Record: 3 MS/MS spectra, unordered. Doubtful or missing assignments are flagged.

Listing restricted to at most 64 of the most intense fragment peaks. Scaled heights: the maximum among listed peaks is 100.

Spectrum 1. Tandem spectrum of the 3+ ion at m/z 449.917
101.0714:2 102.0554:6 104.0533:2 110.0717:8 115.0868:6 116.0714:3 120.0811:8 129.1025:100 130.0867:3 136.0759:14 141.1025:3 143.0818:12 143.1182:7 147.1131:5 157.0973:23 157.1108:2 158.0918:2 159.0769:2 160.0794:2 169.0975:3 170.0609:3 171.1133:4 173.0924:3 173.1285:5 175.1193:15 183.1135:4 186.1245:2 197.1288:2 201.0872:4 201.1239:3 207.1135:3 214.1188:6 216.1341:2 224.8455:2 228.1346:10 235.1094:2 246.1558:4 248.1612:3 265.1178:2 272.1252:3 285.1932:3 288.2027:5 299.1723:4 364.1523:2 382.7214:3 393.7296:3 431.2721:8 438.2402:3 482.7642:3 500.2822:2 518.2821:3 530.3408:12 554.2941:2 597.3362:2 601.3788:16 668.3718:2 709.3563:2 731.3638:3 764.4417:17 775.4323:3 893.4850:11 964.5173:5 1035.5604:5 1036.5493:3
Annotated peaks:
* 175.1193 = y(1) +R
* 246.1558 = y(2) +A
* 431.2721 = y(3) +K[+57.0215]
* 530.3408 = y(4) +V
* 601.3788 = y(5) +A
* 764.4417 = y(6) +Y
* 382.7214 = y(6)++
* 893.4850 = y(7) +E
* 964.5173 = y(8) +A
* 482.7642 = y(8)++
* 1035.5604 = y(9) +A
* 518.2821 = y(9)++
* 157.0973 = b(2) +GV
* 214.1188 = b(3) +G
* 158.0918 = y(1)-NH3
* 438.2402 = y(7)-H2O++
* 129.1025 = a(2)
* 186.1245 = a(3)
* 115.0868 = int. AA-CO
* 143.0818 = int. AA
* 143.1182 = int. VA-CO
* 171.1133 = int. VA
* 173.0924 = int. AE-CO
* 201.0872 = int. AE
* 207.1135 = int. YA-CO
* 228.1346 = int. GVA
* 235.1094 = int. YA
* 272.1252 = int. AAE
* 285.1932 = int. VK[+57.0215]
* 299.1723 = int. GVAA
* 364.1523 = int. AEY
* 102.0554 = immonium E
* 136.0759 = immonium Y
Rank 1: GVGVAAEYAVK[+57.0215]AR - 0.90
Share of listed intensity explained: 77%; Taxon: Streptomyces peucetius; Precursor neutral mass: 1346.729 Da

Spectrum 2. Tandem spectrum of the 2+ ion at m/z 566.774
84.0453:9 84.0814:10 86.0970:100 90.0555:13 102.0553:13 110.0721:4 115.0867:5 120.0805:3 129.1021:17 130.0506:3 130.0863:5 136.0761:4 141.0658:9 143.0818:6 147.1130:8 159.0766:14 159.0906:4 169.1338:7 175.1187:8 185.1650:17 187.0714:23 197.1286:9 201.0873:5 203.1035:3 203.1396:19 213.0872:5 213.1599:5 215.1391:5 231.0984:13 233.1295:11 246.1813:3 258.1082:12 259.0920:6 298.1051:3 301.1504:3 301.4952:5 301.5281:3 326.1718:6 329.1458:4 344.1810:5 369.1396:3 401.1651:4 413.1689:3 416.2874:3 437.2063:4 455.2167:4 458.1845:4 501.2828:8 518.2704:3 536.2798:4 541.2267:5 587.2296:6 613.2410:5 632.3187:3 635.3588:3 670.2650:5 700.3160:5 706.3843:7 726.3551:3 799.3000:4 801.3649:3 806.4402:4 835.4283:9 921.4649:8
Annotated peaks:
* 90.0555 = y(1) +A
* 203.1396 = y(2) +I
* 187.0714 = b(2) +GE
* 258.1082 = b(3) +A
* 329.1458 = b(4) +A
* 458.1845 = b(5) +E
* 587.2296 = b(6) +E
* 700.3160 = b(7) +L
* 801.3649 = b(8) +T
* 159.0766 = a(2)
* 301.1504 = a(4)
* 326.1718 = int. ELT-H2O
* 344.1810 = int. ELT
* 401.1651 = int. EAAE
* 84.0453 = immonium E-H2O
* 86.0970 = immonium L/I
* 102.0553 = immonium E
Rank 1: GEAAEELTEIA - 0.50; or GEAAEEITEIA - 0.50
Mass alone cannot separate the I and L versions.
Precursor neutral mass: 1131.533 Da

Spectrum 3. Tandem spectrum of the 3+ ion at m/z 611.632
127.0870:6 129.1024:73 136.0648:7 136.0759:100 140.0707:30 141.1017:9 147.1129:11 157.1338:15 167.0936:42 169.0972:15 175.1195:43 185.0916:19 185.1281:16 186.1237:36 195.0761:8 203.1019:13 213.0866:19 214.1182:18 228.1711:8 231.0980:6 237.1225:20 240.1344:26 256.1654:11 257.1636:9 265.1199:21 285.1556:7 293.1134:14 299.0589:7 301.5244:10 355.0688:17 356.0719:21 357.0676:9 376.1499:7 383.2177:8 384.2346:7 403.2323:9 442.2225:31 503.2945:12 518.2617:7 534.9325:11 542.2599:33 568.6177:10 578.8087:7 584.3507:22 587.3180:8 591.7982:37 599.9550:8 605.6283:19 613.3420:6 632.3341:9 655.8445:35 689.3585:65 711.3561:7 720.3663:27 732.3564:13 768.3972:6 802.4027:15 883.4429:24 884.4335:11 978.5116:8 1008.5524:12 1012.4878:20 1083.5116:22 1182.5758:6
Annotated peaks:
* 175.1195 = y(1) +R
* 503.2945 = y(4) +QTV
* 632.3341 = y(5) +E
* 689.3585 = y(6) +G
* 883.4429 = y(7) +H[+57.0215]
* 442.2225 = y(7)++
* 1012.4878 = y(8) +E
* 1083.5116 = y(9) +A
* 542.2599 = y(9)++
* 1182.5758 = y(10) +V
* 591.7982 = y(10)++
* 655.8445 = y(11)++ +K
* 720.3663 = y(12)++ +E
* 534.9325 = y(13)+++ +Y
* 568.6177 = y(14)+++ +T
* 231.0980 = b(2) +ET
* 257.1636 = y(2)-NH3
* 711.3561 = y(12)-H2O++
* 213.0866 = b(2)-H2O
* 376.1499 = b(3)-H2O
* 732.3564 = b(6)-H2O
* 203.1019 = a(2)
* 605.6283 = prec-H2O+++
* 228.1711 = int. KV
* 237.1225 = int. TY-CO
* 265.1199 = int. TY
* 293.1134 = int. YE
* 136.0759 = immonium Y
Rank 1: ETYEKVAEH[+57.0215]GEQTVR - 0.90
Share of listed intensity explained: 54%; Taxon: Streptomyces peucetius; Precursor neutral mass: 1831.874 Da

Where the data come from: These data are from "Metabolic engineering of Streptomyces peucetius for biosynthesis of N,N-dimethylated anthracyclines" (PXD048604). The sample is from Streptomyces peucetius subsp. caesius. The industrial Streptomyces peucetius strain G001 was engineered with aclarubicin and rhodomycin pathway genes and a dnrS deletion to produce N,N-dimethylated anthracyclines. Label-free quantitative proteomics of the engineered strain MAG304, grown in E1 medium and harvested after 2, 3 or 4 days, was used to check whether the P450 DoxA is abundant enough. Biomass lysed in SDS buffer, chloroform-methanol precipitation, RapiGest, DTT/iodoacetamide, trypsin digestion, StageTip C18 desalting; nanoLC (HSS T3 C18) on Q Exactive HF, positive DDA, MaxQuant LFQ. Proteins were cut into peptides with trypsin. MS instrument: Q Exactive HF | fragmentation: HCD.